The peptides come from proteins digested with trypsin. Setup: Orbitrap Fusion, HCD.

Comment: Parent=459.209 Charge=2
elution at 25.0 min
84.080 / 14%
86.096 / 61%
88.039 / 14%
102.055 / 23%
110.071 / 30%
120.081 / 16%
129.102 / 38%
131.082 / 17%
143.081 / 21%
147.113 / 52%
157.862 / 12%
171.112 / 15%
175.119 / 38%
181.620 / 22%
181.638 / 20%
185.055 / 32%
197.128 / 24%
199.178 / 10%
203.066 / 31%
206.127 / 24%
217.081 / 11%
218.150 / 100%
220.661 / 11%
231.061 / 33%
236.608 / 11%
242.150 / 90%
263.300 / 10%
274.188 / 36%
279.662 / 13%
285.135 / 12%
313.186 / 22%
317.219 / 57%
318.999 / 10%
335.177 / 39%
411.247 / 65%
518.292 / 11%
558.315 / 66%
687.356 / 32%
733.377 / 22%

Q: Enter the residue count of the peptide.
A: The peptide has 7 residues.

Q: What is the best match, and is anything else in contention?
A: DDEFHVR
Reliability: 98%

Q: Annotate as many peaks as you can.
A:
* 558.315 = y4
* 411.247 = y3
* 335.177 = y5-H2O(2+)
* 175.119 = y1
* 274.188 = y2
* 231.061 = b2
* 687.356 = y5
* 203.066 = a2
* 110.071 = imm H
* 102.055 = imm E
* 120.081 = imm F
* 88.039 = a1
* 279.662 = y4(2+)

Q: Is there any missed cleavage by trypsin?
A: Count: 0.

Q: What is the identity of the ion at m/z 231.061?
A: The peak at m/z 231.061 is b2: the first 2 residues (DD), charge 1+.